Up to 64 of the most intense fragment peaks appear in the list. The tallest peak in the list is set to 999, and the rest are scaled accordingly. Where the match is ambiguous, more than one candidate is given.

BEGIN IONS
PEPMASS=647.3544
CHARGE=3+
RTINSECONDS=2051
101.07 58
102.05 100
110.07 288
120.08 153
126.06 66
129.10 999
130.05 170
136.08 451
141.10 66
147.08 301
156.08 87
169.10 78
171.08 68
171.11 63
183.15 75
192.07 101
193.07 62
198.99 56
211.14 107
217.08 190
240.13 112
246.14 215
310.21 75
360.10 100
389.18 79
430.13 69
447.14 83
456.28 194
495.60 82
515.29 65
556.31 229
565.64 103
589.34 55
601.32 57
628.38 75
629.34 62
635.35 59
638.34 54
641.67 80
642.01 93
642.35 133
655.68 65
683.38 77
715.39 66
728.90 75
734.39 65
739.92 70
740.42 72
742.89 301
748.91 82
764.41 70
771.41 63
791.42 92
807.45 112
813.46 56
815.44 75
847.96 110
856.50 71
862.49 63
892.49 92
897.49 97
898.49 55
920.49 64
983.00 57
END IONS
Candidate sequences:
  TDVKALYEKGELHPLVQ | almost certain, 99%
Mods: none; Formula: C88H142N22O27; Calculated monoisotopic mass: 1939.0415 Da; Share of listed intensity explained: 41%; Bonds covered: 9 of 16; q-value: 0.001; From protein: Glutaredoxin-2, mitochondrial (LOC103505055, A0A1S4E6Y6); Position in protein: 106-122
Marked peaks:
ion	m/z
imm Q	101.07
imm E	102.05
imm H	110.07
y1-NH3	130.05
imm Y	136.08
y1	147.08
b2	217.08
y2	246.14
int(PLV)	310.21
y4	456.28
b5	515.29
precursor-NH3+++	641.67
b13++	742.89
y13++	748.91
b7	791.42
b15++	847.96
y15++	862.49
y8	892.49
b16++	897.49
b8	920.49

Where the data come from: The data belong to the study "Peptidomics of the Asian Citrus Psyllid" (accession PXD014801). Source species: Diaphorina citri. No enzymatic digestion preceded the measurement of these peptides. Instrument: Orbitrap Fusion Lumos.